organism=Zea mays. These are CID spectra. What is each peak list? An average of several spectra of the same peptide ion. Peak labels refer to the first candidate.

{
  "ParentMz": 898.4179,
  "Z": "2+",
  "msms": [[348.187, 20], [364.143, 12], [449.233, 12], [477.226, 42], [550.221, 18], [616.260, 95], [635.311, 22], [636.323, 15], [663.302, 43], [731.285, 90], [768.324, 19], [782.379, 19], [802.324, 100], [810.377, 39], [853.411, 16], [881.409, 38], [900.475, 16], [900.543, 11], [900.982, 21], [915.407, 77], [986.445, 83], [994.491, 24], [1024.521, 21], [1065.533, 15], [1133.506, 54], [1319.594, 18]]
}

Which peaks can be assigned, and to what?
  616.26 y6
  731.29 y7
  802.32 y8
  915.41 y9
  986.45 y10
  1133.51 y11
  1319.59 y12
  348.19 b3
  477.23 b4
  663.30 b5
  810.38 b6
  881.41 b7
  994.49 b8
  1065.53 b9
  449.23 a4
  635.31 a5
  782.38 a6
  853.41 a7
  364.14 int YAE
  550.22 int YAEW
  636.32 a5 isotope

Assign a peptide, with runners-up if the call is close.
IYAEWFALADPDGDGR
How sure: firm

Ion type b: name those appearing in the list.
b3, b4, b5, b6, b7, b8 and b9.